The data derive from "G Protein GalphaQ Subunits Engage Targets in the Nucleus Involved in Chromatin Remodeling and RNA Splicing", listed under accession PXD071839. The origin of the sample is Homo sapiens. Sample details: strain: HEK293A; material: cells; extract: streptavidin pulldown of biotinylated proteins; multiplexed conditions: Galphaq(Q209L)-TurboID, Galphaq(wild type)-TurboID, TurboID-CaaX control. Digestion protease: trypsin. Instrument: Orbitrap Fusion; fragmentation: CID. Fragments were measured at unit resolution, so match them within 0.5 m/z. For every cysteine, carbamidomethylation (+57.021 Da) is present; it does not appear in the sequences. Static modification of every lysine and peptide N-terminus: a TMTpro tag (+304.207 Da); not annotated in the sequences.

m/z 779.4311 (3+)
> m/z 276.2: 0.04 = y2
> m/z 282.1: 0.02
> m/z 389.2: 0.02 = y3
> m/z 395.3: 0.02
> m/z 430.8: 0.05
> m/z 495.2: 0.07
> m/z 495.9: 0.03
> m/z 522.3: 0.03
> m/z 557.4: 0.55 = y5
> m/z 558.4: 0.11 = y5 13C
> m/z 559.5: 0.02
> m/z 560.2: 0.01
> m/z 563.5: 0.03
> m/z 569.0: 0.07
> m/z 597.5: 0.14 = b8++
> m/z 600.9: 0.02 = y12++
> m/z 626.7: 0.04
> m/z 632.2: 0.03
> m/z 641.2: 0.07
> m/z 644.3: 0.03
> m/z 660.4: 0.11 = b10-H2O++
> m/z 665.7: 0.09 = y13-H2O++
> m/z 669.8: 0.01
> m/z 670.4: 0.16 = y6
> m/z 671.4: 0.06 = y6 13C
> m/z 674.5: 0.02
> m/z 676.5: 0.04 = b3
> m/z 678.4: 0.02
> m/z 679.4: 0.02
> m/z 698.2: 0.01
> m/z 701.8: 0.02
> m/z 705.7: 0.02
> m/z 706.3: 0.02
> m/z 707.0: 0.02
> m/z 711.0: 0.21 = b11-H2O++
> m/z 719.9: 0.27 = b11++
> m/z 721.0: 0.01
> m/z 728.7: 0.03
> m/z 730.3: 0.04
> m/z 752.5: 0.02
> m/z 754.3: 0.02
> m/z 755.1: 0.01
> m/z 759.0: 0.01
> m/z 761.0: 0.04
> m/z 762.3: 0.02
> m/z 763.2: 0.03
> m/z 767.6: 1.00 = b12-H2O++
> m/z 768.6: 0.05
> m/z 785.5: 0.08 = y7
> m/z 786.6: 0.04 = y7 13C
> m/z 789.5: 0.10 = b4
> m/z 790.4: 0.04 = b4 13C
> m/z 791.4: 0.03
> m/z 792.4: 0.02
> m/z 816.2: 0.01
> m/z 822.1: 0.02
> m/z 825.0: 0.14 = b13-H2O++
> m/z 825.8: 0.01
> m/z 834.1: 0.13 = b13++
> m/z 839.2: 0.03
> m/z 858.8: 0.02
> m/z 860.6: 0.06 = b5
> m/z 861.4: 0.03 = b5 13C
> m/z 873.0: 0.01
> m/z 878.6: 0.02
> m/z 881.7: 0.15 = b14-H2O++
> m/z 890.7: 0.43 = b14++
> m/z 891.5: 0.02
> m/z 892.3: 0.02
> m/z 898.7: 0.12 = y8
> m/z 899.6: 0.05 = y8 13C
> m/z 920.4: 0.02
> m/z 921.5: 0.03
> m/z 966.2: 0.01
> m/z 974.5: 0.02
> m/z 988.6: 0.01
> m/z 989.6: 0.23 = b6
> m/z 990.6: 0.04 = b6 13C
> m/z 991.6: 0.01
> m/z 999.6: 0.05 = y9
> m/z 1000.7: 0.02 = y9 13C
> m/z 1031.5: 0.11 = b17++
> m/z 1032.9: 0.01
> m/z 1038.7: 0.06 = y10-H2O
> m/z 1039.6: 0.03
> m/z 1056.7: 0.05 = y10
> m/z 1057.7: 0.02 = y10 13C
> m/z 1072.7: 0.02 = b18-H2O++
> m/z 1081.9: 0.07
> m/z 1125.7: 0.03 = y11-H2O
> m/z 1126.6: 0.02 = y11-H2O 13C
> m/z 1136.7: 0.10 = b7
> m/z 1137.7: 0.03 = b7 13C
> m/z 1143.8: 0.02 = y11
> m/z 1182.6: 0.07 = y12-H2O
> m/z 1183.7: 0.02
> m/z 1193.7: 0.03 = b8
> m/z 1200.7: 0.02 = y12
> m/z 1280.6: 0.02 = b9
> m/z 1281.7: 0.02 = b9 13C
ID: EELLAEFGSGTLDLPALTR
P(correct): 99%
Alternative assignments: -
Modified residues: only the fixed ones; Error: +5.1 ppm; Bonds covered: 14 of 18; Protein: Epiplakin (EPPK1, P58107); Protein's organism: Homo sapiens; Precursor neutral mass: 2335.271 Da